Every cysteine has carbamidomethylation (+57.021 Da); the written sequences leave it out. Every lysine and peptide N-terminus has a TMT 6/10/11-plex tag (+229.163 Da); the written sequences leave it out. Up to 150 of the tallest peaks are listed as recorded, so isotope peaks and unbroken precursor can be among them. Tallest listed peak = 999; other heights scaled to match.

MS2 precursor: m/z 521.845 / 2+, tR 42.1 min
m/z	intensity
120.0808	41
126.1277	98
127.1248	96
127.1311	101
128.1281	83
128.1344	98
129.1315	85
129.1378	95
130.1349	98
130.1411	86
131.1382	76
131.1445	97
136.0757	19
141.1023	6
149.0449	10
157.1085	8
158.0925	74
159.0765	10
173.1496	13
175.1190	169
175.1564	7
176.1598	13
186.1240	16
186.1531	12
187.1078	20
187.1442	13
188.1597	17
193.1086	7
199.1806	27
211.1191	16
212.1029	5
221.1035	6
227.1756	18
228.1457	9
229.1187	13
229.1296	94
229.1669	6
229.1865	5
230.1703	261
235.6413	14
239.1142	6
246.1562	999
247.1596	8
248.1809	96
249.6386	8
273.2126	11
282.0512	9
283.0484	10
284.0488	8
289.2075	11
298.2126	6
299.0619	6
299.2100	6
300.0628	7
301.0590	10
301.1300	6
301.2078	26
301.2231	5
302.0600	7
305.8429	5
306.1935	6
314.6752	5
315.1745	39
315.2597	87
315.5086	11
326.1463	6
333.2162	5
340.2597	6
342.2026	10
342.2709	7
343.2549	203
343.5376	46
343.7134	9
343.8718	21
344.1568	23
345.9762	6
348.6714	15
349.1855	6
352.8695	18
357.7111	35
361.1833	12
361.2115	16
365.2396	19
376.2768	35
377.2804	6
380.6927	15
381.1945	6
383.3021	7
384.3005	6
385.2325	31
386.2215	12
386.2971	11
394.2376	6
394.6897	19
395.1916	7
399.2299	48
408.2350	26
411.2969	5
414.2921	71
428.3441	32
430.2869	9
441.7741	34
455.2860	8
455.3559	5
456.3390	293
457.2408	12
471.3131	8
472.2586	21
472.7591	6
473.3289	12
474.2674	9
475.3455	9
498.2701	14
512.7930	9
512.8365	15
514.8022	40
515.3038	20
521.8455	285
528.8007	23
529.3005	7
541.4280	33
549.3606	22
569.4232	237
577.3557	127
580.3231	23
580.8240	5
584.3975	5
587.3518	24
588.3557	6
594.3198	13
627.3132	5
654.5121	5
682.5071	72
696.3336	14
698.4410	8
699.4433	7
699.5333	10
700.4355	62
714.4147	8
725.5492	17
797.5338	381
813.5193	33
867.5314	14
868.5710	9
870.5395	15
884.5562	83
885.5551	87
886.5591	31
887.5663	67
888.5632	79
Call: LLILDAR
Est. probability: 99%
Close rivals: none
Modifications: only the fixed ones
Elemental formula: C45[13C]4H88N11[15N]O12
Calculated monoisotopic mass: 1041.6749 Da
Intensity explained: 70%
Backbone bonds with an ion: 6 of 6
Observed mass: 1041.675 Da
Residues whose order the peaks leave open: none
Fragment matches: {"175.1190": "y1", "246.1562": "y2", "361.1833": "y3", "474.2674": "y4", "587.3518": "y5", "700.4355": "y6", "343.2549": "b1", "456.3390": "b2", "569.4232": "b3", "682.5071": "b4", "797.5338": "b5", "868.5710": "b6", "157.1085": "y1-H2O", "158.0925": "y1-NH3", "228.1457": "y2-H2O", "229.1296": "y2-NH3", "344.1568": "y3-NH3", "457.2408": "y4-NH3", "315.2597": "a1", "428.3441": "a2", "541.4280": "a3", "654.5121": "a4", "512.8365": "parent-H2O^2", "521.8455": "parent^2", "199.1806": "internal LI-CO", "227.1756": "internal LI", "229.1187": "internal LD", "340.2597": "internal LIL", "342.2026": "internal ILD", "455.2860": "internal LILD", "230.1703": "tag ion", "126.1277": "reporter ion", "127.1248": "reporter ion", "127.1311": "reporter ion", "128.1281": "reporter ion", "128.1344": "reporter ion", "129.1315": "reporter ion", "129.1378": "reporter ion", "130.1349": "reporter ion", "130.1411": "reporter ion", "131.1382": "reporter ion", "131.1445": "reporter ion", "247.1596": "y2 iso1", "588.3557": "y5 iso1"}

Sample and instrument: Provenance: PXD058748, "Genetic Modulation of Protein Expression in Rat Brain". Sampled organism(s): Rattus norvegicus. Conditions of this sample: material: whole brain. Cleaved with trypsin. Peptides were fragmented with HCD and the spectra were recorded on Orbitrap Fusion.